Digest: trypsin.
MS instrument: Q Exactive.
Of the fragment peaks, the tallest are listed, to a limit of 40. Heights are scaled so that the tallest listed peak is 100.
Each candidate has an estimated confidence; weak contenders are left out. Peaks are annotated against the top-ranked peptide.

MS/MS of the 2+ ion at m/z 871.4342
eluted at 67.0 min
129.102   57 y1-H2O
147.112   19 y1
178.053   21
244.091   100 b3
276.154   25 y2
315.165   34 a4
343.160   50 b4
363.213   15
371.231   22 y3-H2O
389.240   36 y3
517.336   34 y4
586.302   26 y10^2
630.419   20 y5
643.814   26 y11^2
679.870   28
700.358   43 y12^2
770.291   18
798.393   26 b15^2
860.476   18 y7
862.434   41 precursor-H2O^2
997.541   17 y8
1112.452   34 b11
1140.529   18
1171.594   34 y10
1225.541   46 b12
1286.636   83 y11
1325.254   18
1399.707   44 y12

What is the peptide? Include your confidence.
GGEVLDSSHDDIKLEK (0.99)

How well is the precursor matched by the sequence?
The calculated m/z equals 871.4338; accordingly, the error equals +0.5 ppm.

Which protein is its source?
ATP-dependent clpX-like chaperone, mitochondrial (CLPX, O76031, Homo sapiens), residues 271 to 286.